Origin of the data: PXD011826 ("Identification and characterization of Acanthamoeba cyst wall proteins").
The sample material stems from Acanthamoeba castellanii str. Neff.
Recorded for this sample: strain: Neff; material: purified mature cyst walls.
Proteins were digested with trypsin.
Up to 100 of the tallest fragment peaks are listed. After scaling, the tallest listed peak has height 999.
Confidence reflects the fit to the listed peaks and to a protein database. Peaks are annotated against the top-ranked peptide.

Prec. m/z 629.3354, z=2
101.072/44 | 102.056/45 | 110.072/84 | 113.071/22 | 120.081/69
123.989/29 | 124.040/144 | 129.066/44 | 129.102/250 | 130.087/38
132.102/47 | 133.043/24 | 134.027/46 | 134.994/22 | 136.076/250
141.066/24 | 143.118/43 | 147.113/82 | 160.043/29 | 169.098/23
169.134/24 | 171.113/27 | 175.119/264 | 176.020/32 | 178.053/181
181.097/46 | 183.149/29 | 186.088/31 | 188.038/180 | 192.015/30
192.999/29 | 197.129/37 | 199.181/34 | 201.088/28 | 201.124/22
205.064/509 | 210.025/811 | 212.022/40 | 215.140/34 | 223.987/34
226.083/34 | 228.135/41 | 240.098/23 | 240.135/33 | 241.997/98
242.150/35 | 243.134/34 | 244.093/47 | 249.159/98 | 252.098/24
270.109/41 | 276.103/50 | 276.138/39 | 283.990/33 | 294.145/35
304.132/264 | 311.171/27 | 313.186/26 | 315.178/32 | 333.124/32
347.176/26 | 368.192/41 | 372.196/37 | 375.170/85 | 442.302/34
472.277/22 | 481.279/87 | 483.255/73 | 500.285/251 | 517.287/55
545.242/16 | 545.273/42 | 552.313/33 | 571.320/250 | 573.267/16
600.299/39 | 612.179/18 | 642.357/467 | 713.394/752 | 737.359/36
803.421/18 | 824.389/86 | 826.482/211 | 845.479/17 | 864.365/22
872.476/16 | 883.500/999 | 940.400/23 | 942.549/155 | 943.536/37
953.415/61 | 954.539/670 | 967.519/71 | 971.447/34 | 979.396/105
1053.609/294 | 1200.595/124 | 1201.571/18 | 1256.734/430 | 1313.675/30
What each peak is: 175.119 is y1, 500.285 is y4, 571.320 is y5, 642.357 is y6, 713.394 is y7, 826.482 is y8, 883.500 is y9, 954.539 is y10, 1053.609 is y11, 205.064 is b2, 304.132 is b3, 375.170 is b4, 545.273 is b6, 483.255 is y4-NH3, 141.066 is b2-CH4SO, 240.135 is b3-CH4SO, 311.171 is b4-CH4SO, 368.192 is b5-CH4SO, 481.279 is b6-CH4SO, 552.313 is b7-CH4SO, 276.138 is a3, 347.176 is a4, 101.072 is internal-AG-CO, 129.066 is internal-AG, 143.118 is internal-VA-CO, 169.098 is internal-AP, 171.113 is internal-VA, 228.135 is internal-VAG, 242.150 is internal-AGL, 313.186 is internal-AGLA
Peptide call: GM(ox)VAGLAAAPLDR
Probability correct: 0.99
Molecular formula: C53H92N16O17S
Precursor mass error: +1.2 ppm
Intensity explained: 54%
Organism: Acanthamoeba castellanii
Measured neutral mass: 1256.656 Da